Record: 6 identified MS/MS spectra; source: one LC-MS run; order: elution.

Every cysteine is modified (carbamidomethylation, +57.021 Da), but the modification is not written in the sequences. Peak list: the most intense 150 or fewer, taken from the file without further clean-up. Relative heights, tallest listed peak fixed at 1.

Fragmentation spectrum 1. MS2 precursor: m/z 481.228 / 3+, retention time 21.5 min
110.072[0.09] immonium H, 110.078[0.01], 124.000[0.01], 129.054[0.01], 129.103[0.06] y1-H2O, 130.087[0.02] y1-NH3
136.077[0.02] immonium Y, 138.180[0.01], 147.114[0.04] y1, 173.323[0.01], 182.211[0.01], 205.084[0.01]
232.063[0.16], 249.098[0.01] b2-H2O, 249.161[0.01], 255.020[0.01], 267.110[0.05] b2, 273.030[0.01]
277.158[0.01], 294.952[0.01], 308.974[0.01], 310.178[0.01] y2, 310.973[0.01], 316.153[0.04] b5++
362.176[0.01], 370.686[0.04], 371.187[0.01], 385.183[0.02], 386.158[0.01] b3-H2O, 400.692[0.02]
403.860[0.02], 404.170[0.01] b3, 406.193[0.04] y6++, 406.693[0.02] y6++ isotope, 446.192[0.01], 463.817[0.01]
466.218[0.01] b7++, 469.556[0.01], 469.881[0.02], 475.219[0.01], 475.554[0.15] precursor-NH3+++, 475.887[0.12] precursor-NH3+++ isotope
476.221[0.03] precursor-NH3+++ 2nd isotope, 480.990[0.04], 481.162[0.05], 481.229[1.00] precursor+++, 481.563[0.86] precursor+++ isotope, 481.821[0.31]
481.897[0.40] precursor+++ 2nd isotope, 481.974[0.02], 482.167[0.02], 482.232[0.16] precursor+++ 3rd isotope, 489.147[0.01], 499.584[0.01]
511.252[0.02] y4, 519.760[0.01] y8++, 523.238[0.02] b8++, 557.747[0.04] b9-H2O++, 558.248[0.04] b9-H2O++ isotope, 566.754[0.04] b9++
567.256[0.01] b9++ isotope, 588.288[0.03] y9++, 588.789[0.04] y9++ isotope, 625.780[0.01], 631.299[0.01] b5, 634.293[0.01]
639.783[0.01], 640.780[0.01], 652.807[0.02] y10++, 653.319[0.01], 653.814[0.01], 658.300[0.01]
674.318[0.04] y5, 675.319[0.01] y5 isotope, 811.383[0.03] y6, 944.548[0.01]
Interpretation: HEHLNHYNSYK [confident, 99%]
Bond coverage: 9 of 10 | Order not shown by the fragments: L4-N5

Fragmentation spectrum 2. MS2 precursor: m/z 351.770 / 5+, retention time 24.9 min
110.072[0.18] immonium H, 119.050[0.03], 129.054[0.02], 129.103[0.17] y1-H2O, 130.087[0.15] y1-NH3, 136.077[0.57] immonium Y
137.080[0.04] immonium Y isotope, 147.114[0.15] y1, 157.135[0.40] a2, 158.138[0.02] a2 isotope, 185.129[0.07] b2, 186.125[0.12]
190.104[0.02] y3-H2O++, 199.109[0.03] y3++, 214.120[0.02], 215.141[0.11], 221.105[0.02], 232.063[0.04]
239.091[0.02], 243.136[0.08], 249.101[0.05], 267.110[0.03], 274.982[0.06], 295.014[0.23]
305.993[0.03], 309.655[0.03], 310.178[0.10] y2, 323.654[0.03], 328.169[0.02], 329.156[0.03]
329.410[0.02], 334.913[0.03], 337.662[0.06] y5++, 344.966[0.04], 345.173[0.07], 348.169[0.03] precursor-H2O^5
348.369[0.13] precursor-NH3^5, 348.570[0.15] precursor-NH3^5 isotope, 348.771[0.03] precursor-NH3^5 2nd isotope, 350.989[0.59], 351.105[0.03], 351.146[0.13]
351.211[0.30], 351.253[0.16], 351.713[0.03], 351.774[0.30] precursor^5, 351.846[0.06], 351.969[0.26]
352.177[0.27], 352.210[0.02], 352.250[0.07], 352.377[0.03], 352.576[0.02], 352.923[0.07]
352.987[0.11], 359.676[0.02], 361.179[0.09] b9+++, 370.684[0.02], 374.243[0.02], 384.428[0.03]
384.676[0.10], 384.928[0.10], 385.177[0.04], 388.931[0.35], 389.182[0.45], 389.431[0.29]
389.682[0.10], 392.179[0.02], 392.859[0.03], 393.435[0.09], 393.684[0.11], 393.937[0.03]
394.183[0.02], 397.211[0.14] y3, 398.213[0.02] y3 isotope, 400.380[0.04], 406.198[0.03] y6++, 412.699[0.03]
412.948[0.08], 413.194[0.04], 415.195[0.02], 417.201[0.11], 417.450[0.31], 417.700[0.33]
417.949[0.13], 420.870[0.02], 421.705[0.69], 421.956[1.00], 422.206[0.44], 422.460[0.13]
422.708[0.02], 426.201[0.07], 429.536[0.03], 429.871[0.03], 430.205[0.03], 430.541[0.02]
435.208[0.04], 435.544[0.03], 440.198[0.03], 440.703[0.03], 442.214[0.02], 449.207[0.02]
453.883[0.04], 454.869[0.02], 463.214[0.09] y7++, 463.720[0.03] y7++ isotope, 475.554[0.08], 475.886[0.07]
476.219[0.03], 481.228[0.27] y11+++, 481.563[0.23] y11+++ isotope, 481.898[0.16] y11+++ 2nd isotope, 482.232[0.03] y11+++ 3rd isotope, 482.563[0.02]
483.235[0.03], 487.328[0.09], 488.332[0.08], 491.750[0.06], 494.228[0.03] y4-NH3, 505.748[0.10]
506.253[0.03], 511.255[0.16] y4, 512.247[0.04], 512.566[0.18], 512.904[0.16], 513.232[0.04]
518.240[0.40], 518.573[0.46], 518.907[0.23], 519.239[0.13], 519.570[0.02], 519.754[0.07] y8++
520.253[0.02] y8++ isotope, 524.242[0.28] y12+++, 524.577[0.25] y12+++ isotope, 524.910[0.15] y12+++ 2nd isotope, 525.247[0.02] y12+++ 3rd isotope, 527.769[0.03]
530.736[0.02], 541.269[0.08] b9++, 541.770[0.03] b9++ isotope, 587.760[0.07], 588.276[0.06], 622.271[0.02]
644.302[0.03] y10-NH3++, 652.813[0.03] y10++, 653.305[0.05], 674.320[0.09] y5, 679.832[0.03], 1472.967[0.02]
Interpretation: AIEHEHLNHYNSYK [probable, 90%]
Bond coverage: 11 of 13 | Order not shown by the fragments: A1-I2, E5-H6

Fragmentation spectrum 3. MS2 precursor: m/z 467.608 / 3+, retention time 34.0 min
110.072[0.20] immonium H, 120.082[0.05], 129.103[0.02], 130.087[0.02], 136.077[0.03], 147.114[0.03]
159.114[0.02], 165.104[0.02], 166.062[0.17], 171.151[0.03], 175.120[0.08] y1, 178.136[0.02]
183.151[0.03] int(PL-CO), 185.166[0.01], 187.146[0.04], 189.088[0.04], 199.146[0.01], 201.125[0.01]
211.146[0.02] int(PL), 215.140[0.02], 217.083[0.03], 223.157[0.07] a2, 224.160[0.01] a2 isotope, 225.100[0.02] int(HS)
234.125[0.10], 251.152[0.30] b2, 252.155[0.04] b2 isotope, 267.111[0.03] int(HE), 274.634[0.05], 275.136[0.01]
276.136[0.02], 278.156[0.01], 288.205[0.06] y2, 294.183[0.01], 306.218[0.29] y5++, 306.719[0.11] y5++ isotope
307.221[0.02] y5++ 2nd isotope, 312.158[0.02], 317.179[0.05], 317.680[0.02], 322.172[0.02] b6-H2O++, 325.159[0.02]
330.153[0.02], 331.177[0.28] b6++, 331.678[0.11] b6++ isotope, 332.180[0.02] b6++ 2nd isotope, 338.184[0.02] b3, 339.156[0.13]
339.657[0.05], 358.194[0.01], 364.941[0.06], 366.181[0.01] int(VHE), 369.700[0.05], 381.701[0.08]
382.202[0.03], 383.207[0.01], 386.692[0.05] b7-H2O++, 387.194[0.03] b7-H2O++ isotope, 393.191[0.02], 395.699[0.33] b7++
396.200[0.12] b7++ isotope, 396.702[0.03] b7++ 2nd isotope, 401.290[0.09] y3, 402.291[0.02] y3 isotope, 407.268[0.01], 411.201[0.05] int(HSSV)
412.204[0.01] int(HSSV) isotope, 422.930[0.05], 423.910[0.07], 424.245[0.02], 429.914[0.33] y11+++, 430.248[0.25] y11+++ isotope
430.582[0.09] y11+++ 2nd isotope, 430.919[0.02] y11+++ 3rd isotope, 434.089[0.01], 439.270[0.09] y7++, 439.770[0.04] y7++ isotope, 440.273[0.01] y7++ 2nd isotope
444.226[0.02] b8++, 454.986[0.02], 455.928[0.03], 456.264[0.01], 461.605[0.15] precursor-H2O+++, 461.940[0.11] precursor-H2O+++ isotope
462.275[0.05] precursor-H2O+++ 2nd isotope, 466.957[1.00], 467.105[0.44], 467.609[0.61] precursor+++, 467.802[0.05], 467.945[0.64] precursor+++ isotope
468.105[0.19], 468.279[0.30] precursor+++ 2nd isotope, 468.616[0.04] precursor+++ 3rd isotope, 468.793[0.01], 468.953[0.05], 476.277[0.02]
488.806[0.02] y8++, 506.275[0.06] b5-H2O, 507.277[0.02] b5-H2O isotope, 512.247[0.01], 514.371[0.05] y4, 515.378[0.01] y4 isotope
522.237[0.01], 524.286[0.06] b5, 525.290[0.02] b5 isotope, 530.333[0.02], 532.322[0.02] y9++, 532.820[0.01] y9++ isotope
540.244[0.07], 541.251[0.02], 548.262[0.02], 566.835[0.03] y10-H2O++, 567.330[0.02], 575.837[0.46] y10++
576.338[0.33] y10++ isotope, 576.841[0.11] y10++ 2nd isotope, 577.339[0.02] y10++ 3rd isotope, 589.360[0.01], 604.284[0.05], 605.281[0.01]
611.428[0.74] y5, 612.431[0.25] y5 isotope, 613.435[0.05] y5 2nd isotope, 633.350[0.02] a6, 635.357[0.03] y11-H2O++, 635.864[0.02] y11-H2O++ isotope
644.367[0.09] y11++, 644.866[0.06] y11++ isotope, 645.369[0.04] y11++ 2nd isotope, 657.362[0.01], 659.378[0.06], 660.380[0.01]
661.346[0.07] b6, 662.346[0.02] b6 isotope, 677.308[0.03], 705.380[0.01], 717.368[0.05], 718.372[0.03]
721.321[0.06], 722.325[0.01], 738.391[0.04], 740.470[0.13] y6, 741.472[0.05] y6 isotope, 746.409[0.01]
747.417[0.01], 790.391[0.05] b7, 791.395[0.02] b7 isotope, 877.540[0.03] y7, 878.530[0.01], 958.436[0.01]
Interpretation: IHSSVHEPLLIR [confident, 99%]
Bond coverage: 11 of 11 | Order not shown by the fragments: none

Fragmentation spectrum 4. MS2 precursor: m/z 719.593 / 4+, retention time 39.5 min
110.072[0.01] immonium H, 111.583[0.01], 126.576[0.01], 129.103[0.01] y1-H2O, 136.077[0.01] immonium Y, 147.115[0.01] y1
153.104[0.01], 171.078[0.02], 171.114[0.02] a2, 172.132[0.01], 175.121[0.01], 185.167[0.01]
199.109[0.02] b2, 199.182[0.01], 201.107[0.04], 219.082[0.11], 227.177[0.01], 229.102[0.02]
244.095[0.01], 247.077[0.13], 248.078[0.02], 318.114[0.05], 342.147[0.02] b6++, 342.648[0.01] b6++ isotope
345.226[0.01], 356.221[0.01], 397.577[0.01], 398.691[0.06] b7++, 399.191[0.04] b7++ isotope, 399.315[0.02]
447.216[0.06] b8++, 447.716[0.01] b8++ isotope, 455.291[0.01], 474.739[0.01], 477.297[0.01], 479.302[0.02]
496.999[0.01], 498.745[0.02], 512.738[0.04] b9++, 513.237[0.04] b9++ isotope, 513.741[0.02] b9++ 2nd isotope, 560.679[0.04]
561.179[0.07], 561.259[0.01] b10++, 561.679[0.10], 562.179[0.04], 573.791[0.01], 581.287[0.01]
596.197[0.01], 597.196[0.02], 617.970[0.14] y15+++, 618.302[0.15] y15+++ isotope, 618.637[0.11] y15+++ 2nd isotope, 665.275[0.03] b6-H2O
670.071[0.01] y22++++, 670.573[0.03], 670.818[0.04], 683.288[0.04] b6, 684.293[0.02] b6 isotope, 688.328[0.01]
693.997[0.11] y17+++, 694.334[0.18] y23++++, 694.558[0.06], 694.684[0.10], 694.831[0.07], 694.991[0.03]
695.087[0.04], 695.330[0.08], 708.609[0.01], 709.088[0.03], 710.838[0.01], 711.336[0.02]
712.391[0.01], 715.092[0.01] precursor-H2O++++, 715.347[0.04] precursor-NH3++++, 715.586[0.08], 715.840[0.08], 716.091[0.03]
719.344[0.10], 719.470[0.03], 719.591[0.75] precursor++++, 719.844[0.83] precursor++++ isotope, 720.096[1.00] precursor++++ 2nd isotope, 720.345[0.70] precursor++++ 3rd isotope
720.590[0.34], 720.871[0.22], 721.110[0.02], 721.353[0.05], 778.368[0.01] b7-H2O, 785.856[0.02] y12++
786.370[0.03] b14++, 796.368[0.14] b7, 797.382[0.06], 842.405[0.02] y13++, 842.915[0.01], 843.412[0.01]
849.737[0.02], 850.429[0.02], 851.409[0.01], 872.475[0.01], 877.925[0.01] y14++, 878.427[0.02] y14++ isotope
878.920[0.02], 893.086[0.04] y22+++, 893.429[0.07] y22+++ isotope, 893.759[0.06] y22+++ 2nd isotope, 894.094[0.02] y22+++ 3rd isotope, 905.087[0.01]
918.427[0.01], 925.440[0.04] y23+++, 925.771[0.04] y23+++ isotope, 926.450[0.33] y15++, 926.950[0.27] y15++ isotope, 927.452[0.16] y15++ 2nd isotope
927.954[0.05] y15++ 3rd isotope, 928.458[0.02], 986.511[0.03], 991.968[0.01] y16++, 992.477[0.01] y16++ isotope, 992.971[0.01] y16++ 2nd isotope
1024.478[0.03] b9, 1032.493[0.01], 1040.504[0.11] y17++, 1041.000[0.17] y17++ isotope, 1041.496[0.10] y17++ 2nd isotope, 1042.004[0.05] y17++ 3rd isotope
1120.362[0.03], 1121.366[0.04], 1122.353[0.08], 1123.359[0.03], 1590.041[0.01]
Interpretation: TPMESHLPMPAIEHEHLNHYNSYK [probable, 90%]
Bond coverage: 11 of 23 | Order not shown by the fragments: M3-H6, E13-H14, E15-Y23

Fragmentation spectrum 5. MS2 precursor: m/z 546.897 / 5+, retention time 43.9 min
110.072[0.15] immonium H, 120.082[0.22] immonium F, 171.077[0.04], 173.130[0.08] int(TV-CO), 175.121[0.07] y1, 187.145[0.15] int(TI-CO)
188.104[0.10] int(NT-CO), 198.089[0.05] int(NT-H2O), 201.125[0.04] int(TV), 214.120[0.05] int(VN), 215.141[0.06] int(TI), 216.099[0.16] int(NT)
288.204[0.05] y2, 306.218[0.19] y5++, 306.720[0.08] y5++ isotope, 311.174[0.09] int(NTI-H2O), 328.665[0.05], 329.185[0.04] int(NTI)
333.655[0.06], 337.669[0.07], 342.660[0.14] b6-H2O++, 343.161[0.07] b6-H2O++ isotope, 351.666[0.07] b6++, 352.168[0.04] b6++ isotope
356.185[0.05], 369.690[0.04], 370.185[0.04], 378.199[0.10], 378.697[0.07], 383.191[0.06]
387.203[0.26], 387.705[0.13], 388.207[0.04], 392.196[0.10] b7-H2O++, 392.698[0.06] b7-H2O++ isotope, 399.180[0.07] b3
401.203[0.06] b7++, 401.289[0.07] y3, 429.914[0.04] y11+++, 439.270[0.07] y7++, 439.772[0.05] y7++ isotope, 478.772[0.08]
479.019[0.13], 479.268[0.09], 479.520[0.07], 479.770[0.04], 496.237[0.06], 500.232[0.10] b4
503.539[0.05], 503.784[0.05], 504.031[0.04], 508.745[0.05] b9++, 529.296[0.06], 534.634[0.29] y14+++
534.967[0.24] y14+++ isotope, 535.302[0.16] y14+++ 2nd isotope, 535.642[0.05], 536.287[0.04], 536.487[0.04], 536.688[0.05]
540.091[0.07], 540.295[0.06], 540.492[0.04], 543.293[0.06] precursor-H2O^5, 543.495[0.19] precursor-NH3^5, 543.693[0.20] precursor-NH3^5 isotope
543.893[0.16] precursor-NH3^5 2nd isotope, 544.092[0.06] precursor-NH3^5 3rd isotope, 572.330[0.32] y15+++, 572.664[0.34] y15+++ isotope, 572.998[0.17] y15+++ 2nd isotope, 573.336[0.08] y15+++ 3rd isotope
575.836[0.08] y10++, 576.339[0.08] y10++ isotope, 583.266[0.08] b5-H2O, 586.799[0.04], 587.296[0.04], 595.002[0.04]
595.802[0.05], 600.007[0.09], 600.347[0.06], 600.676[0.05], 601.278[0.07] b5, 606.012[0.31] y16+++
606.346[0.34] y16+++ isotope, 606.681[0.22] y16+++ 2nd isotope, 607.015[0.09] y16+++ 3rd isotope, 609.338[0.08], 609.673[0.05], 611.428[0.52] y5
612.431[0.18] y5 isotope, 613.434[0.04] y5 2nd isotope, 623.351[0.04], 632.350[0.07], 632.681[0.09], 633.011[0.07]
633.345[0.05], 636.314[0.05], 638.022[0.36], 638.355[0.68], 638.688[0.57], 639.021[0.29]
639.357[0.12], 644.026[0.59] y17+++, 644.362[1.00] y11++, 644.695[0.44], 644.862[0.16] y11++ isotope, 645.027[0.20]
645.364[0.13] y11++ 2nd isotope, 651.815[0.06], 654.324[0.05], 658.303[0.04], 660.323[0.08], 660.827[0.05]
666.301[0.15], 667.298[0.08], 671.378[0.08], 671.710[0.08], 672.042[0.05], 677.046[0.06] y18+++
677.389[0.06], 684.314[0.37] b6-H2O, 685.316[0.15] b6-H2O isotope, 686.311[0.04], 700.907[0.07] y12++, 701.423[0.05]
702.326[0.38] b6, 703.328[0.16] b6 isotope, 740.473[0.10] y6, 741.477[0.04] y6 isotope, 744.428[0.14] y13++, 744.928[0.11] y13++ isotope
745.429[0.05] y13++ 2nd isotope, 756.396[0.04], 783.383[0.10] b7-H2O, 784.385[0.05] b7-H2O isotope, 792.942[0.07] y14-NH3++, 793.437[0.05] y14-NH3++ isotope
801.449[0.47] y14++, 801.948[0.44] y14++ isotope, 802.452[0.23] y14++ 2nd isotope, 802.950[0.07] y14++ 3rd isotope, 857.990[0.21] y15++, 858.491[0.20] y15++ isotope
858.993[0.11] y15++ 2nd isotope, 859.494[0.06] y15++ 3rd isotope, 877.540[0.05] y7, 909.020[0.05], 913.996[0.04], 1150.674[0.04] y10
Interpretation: FNHTTTVNTINSIHSSVHEPLLIR [confident, 99%]
Bond coverage: 18 of 23 | Order not shown by the fragments: F1-H3, S15-V17, P20-L21

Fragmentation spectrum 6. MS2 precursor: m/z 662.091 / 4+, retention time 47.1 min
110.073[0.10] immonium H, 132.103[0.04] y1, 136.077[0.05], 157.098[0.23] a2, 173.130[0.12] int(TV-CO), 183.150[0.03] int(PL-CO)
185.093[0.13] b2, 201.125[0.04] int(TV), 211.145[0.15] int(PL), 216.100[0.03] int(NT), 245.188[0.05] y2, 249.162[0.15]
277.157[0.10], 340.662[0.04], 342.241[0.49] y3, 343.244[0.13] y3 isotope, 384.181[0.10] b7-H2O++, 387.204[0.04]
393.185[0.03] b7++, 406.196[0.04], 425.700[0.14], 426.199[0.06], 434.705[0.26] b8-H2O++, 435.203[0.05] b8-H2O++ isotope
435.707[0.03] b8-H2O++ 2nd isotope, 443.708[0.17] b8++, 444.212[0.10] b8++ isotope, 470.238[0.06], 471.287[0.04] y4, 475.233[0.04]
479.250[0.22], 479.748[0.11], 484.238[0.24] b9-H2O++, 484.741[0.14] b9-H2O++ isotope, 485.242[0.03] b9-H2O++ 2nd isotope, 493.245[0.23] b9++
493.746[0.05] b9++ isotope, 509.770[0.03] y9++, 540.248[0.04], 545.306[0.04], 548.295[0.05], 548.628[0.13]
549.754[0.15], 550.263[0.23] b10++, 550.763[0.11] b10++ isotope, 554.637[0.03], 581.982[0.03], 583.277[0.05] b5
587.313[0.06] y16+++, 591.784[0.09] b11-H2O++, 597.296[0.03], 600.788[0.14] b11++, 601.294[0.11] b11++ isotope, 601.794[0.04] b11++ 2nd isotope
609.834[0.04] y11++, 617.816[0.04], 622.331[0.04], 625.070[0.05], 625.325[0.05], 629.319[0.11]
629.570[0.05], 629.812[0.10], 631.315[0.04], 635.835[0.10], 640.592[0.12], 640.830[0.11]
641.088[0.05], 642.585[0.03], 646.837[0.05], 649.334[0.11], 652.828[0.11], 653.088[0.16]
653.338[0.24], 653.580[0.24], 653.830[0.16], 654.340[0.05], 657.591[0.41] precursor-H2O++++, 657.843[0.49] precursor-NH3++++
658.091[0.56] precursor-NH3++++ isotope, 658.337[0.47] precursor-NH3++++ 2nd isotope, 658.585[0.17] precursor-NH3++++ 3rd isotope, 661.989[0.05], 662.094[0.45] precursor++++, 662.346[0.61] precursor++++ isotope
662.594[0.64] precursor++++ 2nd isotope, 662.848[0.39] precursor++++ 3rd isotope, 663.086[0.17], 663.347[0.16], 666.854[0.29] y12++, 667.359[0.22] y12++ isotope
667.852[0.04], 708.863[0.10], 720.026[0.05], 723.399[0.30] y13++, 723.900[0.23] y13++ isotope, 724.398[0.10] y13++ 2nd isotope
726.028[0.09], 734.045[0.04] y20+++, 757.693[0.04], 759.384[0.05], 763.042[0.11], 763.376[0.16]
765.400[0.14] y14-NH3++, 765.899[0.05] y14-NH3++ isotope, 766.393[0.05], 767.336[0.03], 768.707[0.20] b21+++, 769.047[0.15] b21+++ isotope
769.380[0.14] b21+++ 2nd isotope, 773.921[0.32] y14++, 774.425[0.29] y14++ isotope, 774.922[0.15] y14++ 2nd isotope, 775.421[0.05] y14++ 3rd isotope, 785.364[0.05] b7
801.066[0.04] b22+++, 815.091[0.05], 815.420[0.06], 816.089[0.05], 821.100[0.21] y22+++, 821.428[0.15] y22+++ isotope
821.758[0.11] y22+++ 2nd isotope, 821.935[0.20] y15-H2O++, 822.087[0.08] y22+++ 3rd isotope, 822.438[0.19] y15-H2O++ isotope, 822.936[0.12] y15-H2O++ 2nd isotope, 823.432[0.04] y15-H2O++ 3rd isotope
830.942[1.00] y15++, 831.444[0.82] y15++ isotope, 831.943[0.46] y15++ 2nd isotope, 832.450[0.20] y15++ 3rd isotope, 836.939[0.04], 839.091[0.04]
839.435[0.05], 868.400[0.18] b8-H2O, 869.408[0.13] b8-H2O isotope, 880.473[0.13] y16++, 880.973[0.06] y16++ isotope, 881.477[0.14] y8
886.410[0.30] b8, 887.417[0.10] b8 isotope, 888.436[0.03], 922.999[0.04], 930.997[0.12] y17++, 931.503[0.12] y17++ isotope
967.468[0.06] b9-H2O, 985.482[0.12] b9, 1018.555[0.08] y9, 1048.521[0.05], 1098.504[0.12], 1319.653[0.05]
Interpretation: SPFNHTTTVNTINSIHSSVHEPLL [confident, 99%]
Bond coverage: 16 of 23 | Order not shown by the fragments: S1-P2, F3-N4, S14-I15, S17-H20

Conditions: Sample: Homo sapiens. Fragmentation was carried out by HCD.